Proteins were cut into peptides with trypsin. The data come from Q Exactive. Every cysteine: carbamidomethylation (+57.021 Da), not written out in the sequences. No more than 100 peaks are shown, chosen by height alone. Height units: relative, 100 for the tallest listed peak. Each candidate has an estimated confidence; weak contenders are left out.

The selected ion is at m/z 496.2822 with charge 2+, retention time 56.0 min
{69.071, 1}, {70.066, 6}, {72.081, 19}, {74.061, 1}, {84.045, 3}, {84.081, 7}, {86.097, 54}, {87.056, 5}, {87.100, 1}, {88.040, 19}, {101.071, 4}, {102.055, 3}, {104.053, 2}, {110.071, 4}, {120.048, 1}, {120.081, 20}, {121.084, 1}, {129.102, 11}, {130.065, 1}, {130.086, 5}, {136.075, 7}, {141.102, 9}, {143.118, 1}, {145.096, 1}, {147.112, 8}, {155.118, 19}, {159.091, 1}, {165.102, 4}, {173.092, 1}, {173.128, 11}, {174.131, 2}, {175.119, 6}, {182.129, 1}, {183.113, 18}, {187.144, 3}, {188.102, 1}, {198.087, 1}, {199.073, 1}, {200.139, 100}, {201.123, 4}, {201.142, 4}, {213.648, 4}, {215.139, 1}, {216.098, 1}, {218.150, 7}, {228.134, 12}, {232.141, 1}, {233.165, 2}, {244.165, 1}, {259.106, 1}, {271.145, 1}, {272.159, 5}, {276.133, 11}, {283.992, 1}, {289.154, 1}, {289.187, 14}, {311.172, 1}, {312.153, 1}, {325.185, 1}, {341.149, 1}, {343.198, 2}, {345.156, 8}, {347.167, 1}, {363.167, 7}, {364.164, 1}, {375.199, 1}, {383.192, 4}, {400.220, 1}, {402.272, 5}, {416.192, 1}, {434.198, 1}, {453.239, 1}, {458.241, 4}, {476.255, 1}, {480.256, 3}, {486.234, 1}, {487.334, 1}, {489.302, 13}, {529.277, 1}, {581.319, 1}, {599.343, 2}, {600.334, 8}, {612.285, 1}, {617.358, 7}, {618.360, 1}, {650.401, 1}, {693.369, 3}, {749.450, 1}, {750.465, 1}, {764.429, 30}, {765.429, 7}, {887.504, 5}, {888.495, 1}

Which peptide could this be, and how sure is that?
NIFQSIAAK, firm

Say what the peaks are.
147.11 [y1] | 218.15 [y2] | 289.19 [y3] | 402.27 [y4] | 489.30 [y5] | 617.36 [y6] | 764.43 [y7] | 228.13 [b2] | 375.20 [b3] | 129.10 [y1-18] | 130.09 [y1-17] | 201.12 [y2-17] | 272.16 [y3-17] | 599.34 [y6-18] | 600.33 [y6-17] | 486.23 [b4-17] | 87.06 [a1] | 200.14 [a2] | 188.10 [int QS-28] | 198.09 [int QS-18] | 216.10 [int QS] | 276.13 [int FQ] | 343.20 [int SIAA] | 345.16 [int FQS-18] | 363.17 [int FQS] | 400.22 [int QSIA] | 84.05 [immonium Q-17] | 84.08 [immonium K-17] | 86.10 [immonium L/I] | 101.07 [immonium Q] | 120.08 [immonium F] | 87.10 [immonium L/I M+1] | 121.08 [immonium F M+1] | 201.14 [a2 M+1] | 618.36 [y6 M+1] | 765.43 [y7 M+1]

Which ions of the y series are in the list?
y1, y2, y3, y4, y5, y6 and y7.